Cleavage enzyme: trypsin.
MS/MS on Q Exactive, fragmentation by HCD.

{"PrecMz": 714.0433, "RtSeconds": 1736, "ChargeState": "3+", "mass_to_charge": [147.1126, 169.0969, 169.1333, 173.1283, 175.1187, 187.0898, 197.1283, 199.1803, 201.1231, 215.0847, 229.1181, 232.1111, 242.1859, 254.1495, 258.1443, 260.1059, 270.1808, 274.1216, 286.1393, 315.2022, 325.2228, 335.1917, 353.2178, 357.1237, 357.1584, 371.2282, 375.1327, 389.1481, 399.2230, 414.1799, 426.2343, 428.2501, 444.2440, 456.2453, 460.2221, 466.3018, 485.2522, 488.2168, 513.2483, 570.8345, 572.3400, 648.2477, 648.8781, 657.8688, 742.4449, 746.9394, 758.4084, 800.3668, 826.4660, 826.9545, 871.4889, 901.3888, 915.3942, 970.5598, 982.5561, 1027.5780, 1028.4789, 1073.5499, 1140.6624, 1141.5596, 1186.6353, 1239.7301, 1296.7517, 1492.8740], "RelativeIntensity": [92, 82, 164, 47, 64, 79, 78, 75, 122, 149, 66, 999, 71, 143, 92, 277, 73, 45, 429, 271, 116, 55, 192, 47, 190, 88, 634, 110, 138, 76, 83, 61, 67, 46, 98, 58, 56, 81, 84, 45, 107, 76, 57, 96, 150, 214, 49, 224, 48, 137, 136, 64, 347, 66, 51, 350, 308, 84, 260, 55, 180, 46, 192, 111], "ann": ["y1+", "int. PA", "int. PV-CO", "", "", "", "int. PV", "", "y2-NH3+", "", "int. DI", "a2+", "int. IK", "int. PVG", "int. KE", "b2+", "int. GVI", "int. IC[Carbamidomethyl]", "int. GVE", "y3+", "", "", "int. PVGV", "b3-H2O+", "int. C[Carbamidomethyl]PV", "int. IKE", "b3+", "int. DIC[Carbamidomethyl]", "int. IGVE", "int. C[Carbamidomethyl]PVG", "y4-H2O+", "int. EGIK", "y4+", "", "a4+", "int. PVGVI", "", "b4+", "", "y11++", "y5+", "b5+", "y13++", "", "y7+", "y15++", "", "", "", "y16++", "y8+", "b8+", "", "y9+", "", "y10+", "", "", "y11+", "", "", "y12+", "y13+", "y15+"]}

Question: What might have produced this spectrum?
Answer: C[Carbamidomethyl]VDIC[Carbamidomethyl]PVGVIGVEGIKEPAK
Confidence: 99%

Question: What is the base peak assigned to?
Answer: mz=232.1111; ion=a2+; description=the first 2 residues (CV), charge 1+, minus CO